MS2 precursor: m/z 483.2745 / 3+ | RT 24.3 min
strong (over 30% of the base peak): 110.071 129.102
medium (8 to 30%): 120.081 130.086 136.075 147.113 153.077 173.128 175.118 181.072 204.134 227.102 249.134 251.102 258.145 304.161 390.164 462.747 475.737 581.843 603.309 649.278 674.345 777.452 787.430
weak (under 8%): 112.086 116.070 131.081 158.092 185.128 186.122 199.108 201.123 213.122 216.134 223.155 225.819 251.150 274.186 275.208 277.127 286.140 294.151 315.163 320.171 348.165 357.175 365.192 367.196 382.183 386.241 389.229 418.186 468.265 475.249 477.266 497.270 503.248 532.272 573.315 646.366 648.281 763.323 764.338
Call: [+57.0215]-VEASKVPEYIKK (prob. 85%)
Mods: carbamidomethylation on the N-terminus
Calculated mass: 1446.8082 Da
Explained intensity: 36%
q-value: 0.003
Protein match: PHD finger protein 10 (PHF10, Q8WUB8)
Protein positions: 191-202
Observed mass: 1446.802 Da
Order not shown by the fragments: S4-V6, P7-I10
Peak annotations: {"a1": 129.102, "y1-NH3": 130.086, "imm Y": 136.075, "y1": 147.113, "a2": 258.145, "y2": 275.208, "b2": 286.140, "b3": 357.175, "internal ASKV": 386.241, "y6^2": 389.229, "internal PEY": 390.164, "internal PEYI": 503.248, "y10^2": 581.843, "y11^2": 646.366, "y6": 777.452}

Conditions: Organism(s): Homo sapiens. The sample: strain: Expi293F; material: purified recombinant PBAF complex bound to acetylated nucleosome; treatment: DSS cross-linking with ADP-BeF3. The protein sample was treated with trypsin for digestion. Instrument: Q Exactive, HCD.